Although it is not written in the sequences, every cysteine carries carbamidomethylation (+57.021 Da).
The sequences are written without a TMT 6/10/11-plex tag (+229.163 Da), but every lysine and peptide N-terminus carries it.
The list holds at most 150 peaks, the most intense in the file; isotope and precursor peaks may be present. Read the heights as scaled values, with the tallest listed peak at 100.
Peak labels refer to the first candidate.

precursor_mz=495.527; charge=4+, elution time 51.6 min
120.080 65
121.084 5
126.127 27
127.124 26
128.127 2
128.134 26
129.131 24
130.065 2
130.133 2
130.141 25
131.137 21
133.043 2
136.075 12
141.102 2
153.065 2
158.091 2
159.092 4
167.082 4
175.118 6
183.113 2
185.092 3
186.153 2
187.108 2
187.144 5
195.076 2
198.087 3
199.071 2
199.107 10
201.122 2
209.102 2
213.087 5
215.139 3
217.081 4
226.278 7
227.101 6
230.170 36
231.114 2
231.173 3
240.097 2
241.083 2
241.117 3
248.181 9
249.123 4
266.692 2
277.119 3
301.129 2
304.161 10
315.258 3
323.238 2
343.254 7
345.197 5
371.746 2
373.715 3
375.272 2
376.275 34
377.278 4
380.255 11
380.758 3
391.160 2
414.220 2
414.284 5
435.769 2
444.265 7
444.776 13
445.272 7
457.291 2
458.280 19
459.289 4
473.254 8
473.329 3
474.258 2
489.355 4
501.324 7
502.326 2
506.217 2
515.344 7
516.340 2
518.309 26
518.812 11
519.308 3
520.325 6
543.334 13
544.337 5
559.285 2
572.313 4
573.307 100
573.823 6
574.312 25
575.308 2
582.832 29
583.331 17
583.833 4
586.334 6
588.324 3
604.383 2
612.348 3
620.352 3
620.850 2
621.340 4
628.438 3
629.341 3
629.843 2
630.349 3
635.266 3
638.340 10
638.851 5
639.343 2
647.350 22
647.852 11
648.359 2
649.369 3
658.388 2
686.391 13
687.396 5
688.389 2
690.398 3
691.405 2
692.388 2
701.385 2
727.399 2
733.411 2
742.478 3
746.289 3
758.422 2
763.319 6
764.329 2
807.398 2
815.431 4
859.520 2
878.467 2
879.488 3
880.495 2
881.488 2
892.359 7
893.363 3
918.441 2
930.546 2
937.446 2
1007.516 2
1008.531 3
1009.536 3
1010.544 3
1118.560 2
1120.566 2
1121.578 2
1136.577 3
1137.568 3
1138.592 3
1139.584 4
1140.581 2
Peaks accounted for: 120.08 -> Imm-F, 121.08 -> Imm-F M+1, 126.13 -> reporter, 127.12 -> reporter, 128.13 -> reporter, 128.13 -> reporter, 129.13 -> reporter, 130.13 -> reporter, 130.14 -> reporter, 131.14 -> reporter, 230.17 -> whole tag, 231.17 -> whole tag M+1, 249.12 -> int. EF-CO, 266.69 -> y2++, 277.12 -> int. EF, 315.26 -> a1+, 343.25 -> b1+, 376.28 -> y1+, 377.28 -> y1+ M+1, 380.26 -> y4++, 380.76 -> y4++ M+1, 391.16 -> int. FEN, 435.77 -> y5-H2O++, 444.78 -> y5++, 458.28 -> b2+, 515.34 -> y2-NH3+, 518.31 -> y6++, 518.81 -> y6++ M+1, 573.31 -> b3+, 573.82 -> y7-H2O++, 574.31 -> b3+ M+1, 582.83 -> y7++, 583.33 -> y7++ M+1, 583.83 -> y7++ M+2, 628.44 -> y3-NH3+, 647.35 -> y8++, 647.85 -> y8++ M+1, 648.36 -> y8++ M+2, 686.39 -> b4+, 687.40 -> b4+ M+1, 742.48 -> y4-NH3+, 815.43 -> b5+
Rank 1: LDDIEEFENIRK
Reliability: firm
Also possible: nothing close
Explained intensity: 64%
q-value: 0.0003
Protein: Anaphase-promoting complex subunit CDC26 (CDC26, Q8NHZ8)
Location: 13-24
Organism: Homo sapiens
Order not shown by the fragments: N9-I10

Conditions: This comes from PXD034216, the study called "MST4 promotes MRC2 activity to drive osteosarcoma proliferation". The sample is from Homo sapiens. Sample conditions: strain: SaOS-2; material: osteosarcoma cells; tmt mix: MST4 overexpression and empty vector control, three replicates each. The enzyme used for digestion was trypsin. Fragmentation by HCD; spectra measured on Orbitrap Fusion.